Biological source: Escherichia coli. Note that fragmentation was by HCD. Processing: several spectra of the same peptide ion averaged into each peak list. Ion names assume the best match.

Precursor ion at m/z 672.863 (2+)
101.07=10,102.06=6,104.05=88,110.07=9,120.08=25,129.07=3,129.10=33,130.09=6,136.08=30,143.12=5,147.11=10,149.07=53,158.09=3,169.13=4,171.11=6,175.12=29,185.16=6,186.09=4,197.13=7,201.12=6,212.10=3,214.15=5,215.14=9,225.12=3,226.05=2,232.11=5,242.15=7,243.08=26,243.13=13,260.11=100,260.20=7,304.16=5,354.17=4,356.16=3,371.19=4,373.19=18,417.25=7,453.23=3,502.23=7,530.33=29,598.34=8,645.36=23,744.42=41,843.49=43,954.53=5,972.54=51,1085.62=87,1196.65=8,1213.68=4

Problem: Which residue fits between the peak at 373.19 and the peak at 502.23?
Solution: The gap comes to 129.04. The residue that fits is glutamate (E), residue mass 129.04.

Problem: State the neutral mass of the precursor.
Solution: Evaluating 2 × (m/z − 1.00728) gives 1343.711 Da.

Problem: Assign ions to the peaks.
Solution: 175.12 y1, 304.16 y2, 417.25 y3, 530.33 y4, 645.36 y5, 744.42 y6, 843.49 y7, 972.54 y8, 1085.62 y9, 1213.68 y10, 260.11 b2, 373.19 b3, 502.23 b4, 158.09 y1-NH3, 954.53 y8-H2O, 1196.65 y10-NH3, 598.34 y10-H2O++, 243.08 b2-NH3, 356.16 b3-NH3, 232.11 a2, 214.15 int QL-CO, 215.14 int LE-CO, 225.12 int LE-H2O, 242.15 int QL, 243.13 int LE, 371.19 int QLE, 101.07 imm. Q, 102.06 imm. E, 104.05 imm. M

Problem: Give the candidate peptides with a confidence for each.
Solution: MQLEVVDILER
Confidence: secure, 99%